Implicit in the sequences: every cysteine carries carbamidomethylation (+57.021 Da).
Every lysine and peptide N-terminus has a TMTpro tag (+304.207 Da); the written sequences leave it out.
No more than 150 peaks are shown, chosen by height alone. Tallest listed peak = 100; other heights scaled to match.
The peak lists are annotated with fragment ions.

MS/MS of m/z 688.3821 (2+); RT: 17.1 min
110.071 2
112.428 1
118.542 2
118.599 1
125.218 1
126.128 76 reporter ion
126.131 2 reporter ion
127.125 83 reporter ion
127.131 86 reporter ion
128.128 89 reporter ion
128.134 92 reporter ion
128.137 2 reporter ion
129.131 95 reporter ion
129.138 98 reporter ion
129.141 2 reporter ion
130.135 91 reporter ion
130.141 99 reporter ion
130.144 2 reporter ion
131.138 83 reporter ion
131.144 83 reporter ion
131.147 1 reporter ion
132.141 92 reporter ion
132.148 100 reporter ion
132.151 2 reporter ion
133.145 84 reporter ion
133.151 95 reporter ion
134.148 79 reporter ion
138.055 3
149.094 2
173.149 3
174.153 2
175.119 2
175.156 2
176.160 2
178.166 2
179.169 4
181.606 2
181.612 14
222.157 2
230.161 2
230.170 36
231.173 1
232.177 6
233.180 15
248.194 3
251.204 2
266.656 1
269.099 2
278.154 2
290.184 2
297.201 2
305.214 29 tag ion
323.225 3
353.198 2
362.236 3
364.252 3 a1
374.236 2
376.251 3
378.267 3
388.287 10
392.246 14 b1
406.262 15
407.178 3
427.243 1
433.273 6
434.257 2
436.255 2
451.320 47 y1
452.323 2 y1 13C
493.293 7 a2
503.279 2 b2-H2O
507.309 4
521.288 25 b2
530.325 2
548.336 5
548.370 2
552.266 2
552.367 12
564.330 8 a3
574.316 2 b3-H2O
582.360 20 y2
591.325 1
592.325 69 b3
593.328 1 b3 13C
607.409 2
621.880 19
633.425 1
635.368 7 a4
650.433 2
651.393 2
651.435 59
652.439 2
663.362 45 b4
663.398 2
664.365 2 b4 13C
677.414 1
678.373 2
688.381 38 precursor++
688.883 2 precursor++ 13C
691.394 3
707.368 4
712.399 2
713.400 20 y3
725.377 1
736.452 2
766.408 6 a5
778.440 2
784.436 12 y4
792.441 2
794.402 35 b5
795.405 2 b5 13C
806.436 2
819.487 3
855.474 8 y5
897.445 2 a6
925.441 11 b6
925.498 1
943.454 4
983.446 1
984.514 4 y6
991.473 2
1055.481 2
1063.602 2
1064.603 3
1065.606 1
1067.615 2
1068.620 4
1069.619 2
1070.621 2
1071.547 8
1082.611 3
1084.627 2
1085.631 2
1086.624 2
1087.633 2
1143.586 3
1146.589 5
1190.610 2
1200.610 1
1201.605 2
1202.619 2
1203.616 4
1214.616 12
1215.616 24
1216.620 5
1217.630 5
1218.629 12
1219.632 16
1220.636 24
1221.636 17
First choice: SEAAMMK [99%]
Mods: only the fixed ones | Matched intensity: 79% | Cleavages seen: 6 of 6 | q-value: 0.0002 | Protein match: Protein AAR2 homolog (AAR2, Q9Y312) | Protein positions: 284-290 | Precursor neutral mass: 1374.750 Da | Residues whose order the peaks leave open: none

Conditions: This one is from Homo sapiens. Sample details: material: Merkel cell carcinoma cells. Enzymatic digestion was performed using trypsin. These are HCD spectra acquired on Orbitrap Eclipse.